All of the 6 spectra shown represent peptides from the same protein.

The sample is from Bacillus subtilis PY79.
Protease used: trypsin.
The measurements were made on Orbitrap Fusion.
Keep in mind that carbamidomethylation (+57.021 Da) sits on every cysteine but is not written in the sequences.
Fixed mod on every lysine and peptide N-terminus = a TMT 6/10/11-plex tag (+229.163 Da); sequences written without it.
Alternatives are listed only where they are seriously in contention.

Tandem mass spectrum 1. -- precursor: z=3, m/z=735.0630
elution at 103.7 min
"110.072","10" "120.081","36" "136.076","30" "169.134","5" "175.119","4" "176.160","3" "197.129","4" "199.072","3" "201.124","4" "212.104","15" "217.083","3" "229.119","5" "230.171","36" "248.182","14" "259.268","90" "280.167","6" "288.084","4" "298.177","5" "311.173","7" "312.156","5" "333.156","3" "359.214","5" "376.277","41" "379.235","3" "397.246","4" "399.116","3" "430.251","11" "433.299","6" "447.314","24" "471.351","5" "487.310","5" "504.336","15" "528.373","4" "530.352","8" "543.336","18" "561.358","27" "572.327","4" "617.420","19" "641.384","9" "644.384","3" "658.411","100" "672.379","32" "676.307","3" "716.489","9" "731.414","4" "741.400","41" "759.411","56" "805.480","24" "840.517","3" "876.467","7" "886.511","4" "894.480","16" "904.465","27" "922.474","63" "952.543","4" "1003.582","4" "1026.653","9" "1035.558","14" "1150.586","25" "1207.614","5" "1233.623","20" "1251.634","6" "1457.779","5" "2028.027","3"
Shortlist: {"EALESYIDTFFPNAK": 0.99}
Explained peaks: 376.277 = y1; 447.314 = y2; 561.358 = y3; 658.411 = y4; 805.480 = y5; 952.543 = y6; 359.214 = b1; 430.251 = b2; 543.336 = b3; 672.379 = b4; 759.411 = b5; 922.474 = b6; 1035.558 = b7; 1150.586 = b8; 1251.634 = b9; 641.384 = y4-NH3; 741.400 = b5-H2O; 904.465 = b6-H2O; 1233.623 = b9-H2O; 644.384 = a4; 731.414 = a5; 894.480 = a6; 199.072 = internal-ES-H2O; 201.124 = internal-ID-CO; 212.104 = internal-PN; 217.083 = internal-ES; 229.119 = internal-ID; 120.081 = F immonium; 136.076 = Y immonium; 230.171 = intact tag

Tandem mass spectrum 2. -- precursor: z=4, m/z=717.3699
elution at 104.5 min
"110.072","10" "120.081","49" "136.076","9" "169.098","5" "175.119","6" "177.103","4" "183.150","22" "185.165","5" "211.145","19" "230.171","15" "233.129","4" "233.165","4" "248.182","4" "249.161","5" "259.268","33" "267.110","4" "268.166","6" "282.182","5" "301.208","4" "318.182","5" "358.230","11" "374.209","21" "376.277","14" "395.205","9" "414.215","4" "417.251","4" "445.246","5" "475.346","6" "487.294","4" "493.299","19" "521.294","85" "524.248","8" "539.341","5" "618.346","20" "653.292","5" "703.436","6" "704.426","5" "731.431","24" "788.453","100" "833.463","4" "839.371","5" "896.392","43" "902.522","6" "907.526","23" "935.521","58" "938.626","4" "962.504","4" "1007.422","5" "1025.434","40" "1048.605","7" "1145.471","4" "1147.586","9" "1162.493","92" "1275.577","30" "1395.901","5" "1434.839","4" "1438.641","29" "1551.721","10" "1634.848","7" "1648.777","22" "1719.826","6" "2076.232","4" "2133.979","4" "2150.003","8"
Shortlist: {"AGYPLGFIVAPIYIHEGWEEGYR": 0.90}
Explained peaks: 175.119 = y1; 395.205 = y3; 524.248 = y4; 653.292 = y5; 839.371 = y6; 896.392 = y7; 1025.434 = y8; 1162.493 = y9; 1275.577 = y10; 1438.641 = y11; 1551.721 = y12; 1648.777 = y13; 1719.826 = y14; 301.208 = b1; 358.230 = b2; 521.294 = b3; 618.346 = b4; 731.431 = b5; 788.453 = b6; 935.521 = b7; 1048.605 = b8; 1007.422 = y8-H2O; 1145.471 = y9-NH3; 493.299 = a3; 703.436 = a5; 907.526 = a7; 169.098 = internal-AP; 183.150 = internal-PL-CO; 211.145 = internal-PL; 267.110 = internal-HE; 268.166 = internal-PLG; 282.182 = internal-API; 318.182 = internal-LGF; 374.209 = internal-YPL; 414.215 = internal-YIH; 417.251 = internal-GFIV; 445.246 = internal-APIY; 487.294 = internal-PIYI; 110.072 = H immonium; 120.081 = F immonium; 136.076 = Y immonium; 230.171 = intact tag

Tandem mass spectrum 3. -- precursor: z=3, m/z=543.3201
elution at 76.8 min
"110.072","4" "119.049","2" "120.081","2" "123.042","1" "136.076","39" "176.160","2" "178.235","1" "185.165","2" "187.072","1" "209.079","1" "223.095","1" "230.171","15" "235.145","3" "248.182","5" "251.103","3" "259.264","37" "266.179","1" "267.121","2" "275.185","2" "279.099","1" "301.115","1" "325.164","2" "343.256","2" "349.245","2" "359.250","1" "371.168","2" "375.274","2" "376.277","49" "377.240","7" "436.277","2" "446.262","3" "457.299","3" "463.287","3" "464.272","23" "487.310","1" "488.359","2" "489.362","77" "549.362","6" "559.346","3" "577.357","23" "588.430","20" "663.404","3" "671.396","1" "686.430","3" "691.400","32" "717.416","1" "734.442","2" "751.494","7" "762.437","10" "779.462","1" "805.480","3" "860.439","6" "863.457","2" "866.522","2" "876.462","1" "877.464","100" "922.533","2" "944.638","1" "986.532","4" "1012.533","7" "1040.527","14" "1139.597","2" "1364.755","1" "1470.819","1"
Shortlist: {"FSINADYVIK": 0.99}
Explained peaks: 376.277 = y1; 489.362 = y2; 588.430 = y3; 751.494 = y4; 866.522 = y5; 377.240 = b1; 464.272 = b2; 577.357 = b3; 691.400 = b4; 762.437 = b5; 877.464 = b6; 1040.527 = b7; 1139.597 = b8; 359.250 = y1-NH3; 446.262 = b2-H2O; 559.346 = b3-H2O; 860.439 = b6-NH3; 349.245 = a1; 436.277 = a2; 549.362 = a3; 663.404 = a4; 734.442 = a5; 1012.533 = a7; 187.072 = internal-AD; 251.103 = internal-DY-CO; 279.099 = internal-DY; 301.115 = internal-NAD; 120.081 = F immonium; 136.076 = Y immonium; 230.171 = intact tag

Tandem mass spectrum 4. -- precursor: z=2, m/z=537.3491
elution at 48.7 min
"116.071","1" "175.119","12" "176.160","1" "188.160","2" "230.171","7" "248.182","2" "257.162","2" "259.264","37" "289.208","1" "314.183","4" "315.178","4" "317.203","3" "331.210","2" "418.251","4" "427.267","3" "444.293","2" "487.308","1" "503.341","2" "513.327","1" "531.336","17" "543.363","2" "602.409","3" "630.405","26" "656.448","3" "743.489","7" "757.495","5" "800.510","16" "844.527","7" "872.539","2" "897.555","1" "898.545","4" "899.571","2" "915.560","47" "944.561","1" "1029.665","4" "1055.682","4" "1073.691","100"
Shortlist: {"STLVIGVR": 0.99}
Explained peaks: 175.119 = y1; 331.210 = y3; 444.293 = y4; 543.363 = y5; 656.448 = y6; 757.495 = y7; 317.203 = b1; 418.251 = b2; 531.336 = b3; 630.405 = b4; 743.489 = b5; 800.510 = b6; 899.571 = b7; 257.162 = y2-NH3; 314.183 = y3-NH3; 427.267 = y4-NH3; 513.327 = b3-H2O; 289.208 = a1; 503.341 = a3; 602.409 = a4; 1073.691 = prec; 230.171 = intact tag

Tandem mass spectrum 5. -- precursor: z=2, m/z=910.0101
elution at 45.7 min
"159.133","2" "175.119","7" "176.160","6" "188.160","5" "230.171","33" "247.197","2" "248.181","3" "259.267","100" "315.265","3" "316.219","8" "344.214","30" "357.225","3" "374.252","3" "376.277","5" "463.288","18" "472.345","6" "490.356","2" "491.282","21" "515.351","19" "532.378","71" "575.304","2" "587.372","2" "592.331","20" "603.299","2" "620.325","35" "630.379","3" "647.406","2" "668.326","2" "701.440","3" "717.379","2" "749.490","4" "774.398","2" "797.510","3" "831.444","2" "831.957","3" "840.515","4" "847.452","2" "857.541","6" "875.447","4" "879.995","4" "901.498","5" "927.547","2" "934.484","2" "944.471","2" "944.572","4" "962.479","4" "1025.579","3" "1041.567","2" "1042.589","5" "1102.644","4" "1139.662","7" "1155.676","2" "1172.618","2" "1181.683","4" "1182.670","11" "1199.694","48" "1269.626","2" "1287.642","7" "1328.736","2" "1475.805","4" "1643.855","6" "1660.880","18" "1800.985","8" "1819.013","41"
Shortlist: {"NFEPGTSPLDKR": 0.99}
Explained peaks: 175.119 = y1; 532.378 = y2; 647.406 = y3; 857.541 = y5; 944.572 = y6; 1102.644 = y8; 1199.694 = y9; 1328.736 = y10; 1475.805 = y11; 344.214 = b1; 491.282 = b2; 620.325 = b3; 717.379 = b4; 774.398 = b5; 875.447 = b6; 962.479 = b7; 1172.618 = b9; 1287.642 = b10; 515.351 = y2-NH3; 630.379 = y3-NH3; 840.515 = y5-NH3; 927.547 = y6-NH3; 1181.683 = y9-H2O; 1182.670 = y9-NH3; 603.299 = b3-NH3; 944.471 = b7-H2O; 1269.626 = b10-H2O; 316.219 = a1; 463.288 = a2; 592.331 = a3; 847.452 = a6; 934.484 = a7; 901.498 = prec-NH3++; 1819.013 = prec; 230.171 = intact tag

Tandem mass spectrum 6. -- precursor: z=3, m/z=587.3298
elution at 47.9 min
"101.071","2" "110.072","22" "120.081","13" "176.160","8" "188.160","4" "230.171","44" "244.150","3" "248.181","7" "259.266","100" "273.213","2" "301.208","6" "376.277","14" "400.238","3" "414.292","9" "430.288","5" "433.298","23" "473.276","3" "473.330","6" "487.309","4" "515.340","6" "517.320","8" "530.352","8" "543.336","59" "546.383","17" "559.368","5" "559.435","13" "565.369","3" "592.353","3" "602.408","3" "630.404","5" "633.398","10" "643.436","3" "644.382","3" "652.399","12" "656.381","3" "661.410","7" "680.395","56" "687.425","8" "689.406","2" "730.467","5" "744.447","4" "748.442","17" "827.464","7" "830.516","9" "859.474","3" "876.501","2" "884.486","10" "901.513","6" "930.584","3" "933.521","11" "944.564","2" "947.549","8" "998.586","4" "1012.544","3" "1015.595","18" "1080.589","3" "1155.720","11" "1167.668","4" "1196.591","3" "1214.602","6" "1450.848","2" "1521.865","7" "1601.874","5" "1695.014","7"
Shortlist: {"AIEHFGQSDLGK": 0.99}
Explained peaks: 376.277 = y1; 433.298 = y2; 546.383 = y3; 661.410 = y4; 748.442 = y5; 876.501 = y6; 933.521 = y7; 1080.589 = y8; 301.208 = b1; 414.292 = b2; 543.336 = b3; 680.395 = b4; 827.464 = b5; 884.486 = b6; 1012.544 = b7; 1214.602 = b9; 644.382 = y4-NH3; 859.474 = y6-NH3; 1196.591 = b9-H2O; 273.213 = a1; 515.340 = a3; 652.399 = a4; 101.071 = Q immonium; 110.072 = H immonium; 120.081 = F immonium; 230.171 = intact tag

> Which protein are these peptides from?
Spore photoproduct lyase (splB, P37956).

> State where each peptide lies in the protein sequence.
STLVIGVR (62-69), AIEHFGQSDLGK (158-169), FSINADYVIK (195-204), NFEPGTSPLDKR (205-216), AGYPLGFIVAPIYIHEGWEEGYR (226-248), EALESYIDTFFPNAK (323-337).

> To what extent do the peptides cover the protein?
The coverage comes to 80 of 342 residues, or 23%.